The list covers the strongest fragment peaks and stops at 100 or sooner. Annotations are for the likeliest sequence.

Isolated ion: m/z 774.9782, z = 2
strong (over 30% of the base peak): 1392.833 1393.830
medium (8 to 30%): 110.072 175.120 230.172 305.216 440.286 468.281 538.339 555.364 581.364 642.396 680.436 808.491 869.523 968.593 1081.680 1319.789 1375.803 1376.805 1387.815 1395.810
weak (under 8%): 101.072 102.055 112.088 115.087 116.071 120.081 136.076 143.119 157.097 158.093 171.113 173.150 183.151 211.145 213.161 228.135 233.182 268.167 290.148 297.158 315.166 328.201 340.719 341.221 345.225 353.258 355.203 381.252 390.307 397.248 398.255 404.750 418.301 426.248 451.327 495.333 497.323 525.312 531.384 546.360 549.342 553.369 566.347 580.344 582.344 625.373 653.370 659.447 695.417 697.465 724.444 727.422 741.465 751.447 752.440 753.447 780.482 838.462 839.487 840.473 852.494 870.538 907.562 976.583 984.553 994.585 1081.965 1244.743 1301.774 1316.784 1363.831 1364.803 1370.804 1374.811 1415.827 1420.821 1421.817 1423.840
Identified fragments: y1 +R 175.120, y3 +GI 345.225, y5 +PL 555.364, y6 +S 642.396, y7 +V 741.465, y8 +Q 869.523, y9 +V 968.593, y10 +I 1081.680, b1 +(tmtpro)-Y 468.281, b2 +I 581.364, b3 +V 680.436, b4 +Q 808.491, b5 +V 907.562, b6 +S 994.585, y1-NH3 158.093, y3-NH3 328.201, y5-NH3 538.339, y6-NH3 625.373, y7-NH3 724.444, y8-NH3 852.494, b6-H2O 976.583, a1 440.286, a2 553.369, internal PLG 268.167, internal QVS-H2O 297.158, internal QVS 315.166, internal IVQ 341.221, internal PLGI 381.252, internal VSPL 397.248, imm(Q) 101.072, imm(R-NH3) 112.088, imm(Y) 136.076, tag ion 305.216
Best candidate: (tmtpro)-YIVQVSPLGIR [99%]
Modifications: a TMTpro tag on the N-terminus
Formula: C66[13C]7H122N16[15N]2O18
Intensity explained: 41%
Bonds covered: 8 of 10
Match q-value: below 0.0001
Protein match: Cleavage and polyadenylation specificity factor subunit 1 (Cpsf1, Q9EPU4)
Protein positions: 615-625
Species: Mus musculus
Observed mass: 1547.942 Da
Order not shown by the fragments: P7-L8, G9-I10

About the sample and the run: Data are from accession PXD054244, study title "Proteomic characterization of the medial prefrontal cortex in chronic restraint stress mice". organism=Mus musculus. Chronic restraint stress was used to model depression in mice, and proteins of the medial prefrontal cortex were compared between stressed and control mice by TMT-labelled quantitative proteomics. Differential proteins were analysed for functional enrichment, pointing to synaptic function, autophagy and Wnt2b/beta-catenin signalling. Conditions of this sample: material: medial prefrontal cortex. Cleaved with trypsin. The instrument was Orbitrap Fusion Lumos.